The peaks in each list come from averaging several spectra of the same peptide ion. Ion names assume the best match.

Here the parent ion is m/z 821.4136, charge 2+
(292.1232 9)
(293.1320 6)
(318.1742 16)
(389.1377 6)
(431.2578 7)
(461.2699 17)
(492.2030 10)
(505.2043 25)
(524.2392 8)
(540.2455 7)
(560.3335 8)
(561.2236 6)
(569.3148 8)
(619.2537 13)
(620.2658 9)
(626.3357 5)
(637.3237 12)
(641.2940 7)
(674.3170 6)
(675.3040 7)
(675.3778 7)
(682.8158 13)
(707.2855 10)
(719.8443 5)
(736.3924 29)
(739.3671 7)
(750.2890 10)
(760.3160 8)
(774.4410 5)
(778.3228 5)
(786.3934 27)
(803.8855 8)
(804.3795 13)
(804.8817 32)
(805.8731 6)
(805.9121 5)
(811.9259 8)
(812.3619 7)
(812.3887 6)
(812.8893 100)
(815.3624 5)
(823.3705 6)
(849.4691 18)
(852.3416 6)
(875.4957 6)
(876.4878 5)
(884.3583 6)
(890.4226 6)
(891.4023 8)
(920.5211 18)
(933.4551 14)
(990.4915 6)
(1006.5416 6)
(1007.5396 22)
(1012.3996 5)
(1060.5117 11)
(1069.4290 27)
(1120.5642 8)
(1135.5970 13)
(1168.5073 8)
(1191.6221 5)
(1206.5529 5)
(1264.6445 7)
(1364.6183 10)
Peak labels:
y(3) 318.17
y(4) 431.26
y(6) 675.38
y(7) 774.44
y(8) 875.50
y(9) 1006.54
y(10) 1120.56
y(11) 1191.62
b(5)-17 505.20
b(6)-17 619.25
b(7)-17 750.29
b(13)-17 1364.62
b(13)-17^2+ 682.82
b(14)-18^2+ 739.37
parent-18^2+ 812.39
parent-17^2+ 812.89
b(6)-17 13C 620.27
y(8) 13C 876.49
Peptide: QHANANMTVMLIGNK, almost certain, 98%
Modified residues: none
Elemental formula: C68H116N22O21S2
Share of listed intensity explained: 35%
Residues whose order the peaks leave open: Q1-N4, M10-L11, G13-K15

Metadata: The biological material was derived from Zea mays. The technique used to fragment the peptides was CID.